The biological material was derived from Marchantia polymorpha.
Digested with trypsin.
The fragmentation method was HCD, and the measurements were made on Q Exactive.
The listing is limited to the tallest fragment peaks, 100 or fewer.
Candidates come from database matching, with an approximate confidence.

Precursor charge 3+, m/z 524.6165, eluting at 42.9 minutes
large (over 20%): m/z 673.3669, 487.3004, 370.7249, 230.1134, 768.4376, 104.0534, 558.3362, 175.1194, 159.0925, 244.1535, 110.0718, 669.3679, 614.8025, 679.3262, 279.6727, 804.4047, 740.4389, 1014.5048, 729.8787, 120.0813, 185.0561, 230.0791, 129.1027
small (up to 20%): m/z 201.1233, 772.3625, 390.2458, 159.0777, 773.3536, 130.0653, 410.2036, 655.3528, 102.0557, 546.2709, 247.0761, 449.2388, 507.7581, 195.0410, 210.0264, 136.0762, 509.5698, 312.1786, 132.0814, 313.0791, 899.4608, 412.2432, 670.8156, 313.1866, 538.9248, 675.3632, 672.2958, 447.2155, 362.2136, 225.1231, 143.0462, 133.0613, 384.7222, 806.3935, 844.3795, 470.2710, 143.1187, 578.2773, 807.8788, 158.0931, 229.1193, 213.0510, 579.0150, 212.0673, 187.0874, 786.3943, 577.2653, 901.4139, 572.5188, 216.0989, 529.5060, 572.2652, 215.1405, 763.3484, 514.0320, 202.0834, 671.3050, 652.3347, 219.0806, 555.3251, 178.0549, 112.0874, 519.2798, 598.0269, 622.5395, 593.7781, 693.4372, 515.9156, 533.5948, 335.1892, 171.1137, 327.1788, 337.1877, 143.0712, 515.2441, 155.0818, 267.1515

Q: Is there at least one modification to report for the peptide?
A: Modifications to report: none.

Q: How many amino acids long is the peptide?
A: Length: 14 residues.

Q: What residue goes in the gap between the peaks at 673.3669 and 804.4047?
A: It works out to 131.0378, which fits methionine (M) (residue mass 131.0405).

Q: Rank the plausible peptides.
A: LGLRDNVMDAPSKR
Estimated probability: 99%
Also possible: none

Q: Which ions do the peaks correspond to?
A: {"175.1194": "y1", "390.2458": "y3", "487.3004": "y4", "244.1535": "y4^2", "558.3362": "y5", "279.6727": "y5^2", "673.3669": "y6", "337.1877": "y6^2", "804.4047": "y7", "729.8787": "y13^2", "171.1137": "b2", "555.3251": "b5", "669.3679": "b6", "335.1892": "b6^2", "768.4376": "b7", "384.7222": "b7^2", "1014.5048": "b9", "507.7581": "b9^2", "158.0931": "y1-NH3", "470.2710": "y4-NH3", "655.3528": "y6-H2O", "786.3943": "y7-H2O", "143.1187": "a2", "740.4389": "a7", "202.0834": "int. DN-CO", "219.0806": "int. MD-CO", "230.0791": "int. DN", "247.0761": "int. MD", "313.1866": "int. PSK", "104.0534": "imm. M", "112.0874": "imm. R-NH3"}

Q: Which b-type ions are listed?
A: b2, b5, b6, b7 and b9.

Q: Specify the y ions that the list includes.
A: y1, y3, y4, y5, y6, y7 and y13.